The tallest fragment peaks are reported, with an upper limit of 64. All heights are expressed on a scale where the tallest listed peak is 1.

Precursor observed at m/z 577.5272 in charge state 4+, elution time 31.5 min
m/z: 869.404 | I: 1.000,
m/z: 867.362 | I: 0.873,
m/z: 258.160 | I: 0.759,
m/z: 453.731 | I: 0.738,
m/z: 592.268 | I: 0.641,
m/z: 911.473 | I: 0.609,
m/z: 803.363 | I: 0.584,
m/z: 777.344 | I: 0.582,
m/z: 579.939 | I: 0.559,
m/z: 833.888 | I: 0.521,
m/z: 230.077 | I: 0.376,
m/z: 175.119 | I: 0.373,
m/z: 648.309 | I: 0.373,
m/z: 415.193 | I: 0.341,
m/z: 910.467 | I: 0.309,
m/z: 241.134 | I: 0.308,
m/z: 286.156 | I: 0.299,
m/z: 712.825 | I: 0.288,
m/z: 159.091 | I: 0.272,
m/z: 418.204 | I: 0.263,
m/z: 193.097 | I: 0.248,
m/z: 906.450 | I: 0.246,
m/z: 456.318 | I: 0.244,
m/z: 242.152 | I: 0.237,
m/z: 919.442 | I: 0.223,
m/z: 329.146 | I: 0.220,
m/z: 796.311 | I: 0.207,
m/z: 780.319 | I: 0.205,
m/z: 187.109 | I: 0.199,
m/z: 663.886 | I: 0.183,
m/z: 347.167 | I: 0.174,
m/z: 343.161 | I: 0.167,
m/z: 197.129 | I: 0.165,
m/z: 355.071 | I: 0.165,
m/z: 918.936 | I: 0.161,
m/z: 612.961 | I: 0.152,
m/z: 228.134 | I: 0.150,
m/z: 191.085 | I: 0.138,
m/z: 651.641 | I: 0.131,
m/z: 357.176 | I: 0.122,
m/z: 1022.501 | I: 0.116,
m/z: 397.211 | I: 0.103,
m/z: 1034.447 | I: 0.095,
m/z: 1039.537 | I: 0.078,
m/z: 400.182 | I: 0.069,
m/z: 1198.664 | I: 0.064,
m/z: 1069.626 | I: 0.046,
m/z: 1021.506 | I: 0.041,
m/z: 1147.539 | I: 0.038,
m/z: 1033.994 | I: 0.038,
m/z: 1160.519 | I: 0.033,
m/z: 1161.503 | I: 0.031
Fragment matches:
mz,ion
175.119,y1
242.152,b3
329.146,NDV internal
343.161,LND internal
400.182,NDVA internal
453.731,y7++
579.939,y14+++
612.961,y15+++
648.309,y10++
712.825,y11++
777.344,y12++
833.888,y13++
869.404,y14++
906.450,y7
918.936,y15++
919.442,y15++ iso1
Possible peptides:
* GALNDVALEEHHDYPNRSNR | 0.90
PTMs: none; Elemental formula: C96H147N33O34; Calculated mass: 2306.0788 Da; Explained intensity: 41%; Cleavages seen: 9 of 19; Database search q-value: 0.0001; From protein: Methylcytosine dioxygenase TET2 (Tet2, Q4JK59); Location: 402-421; Taxon: Mus musculus; Order not shown by the fragments: G1-L3, N4-D5, H11-D13, Y14-N19

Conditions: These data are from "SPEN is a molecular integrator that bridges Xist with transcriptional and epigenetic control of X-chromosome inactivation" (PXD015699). The sample under study is from Mus musculus. Experimental condition: material: nuclear extract; extract: GFP-trap immunoprecipitate. Proteolytic enzyme: trypsin. Setup: Q Exactive HF-X, HCD.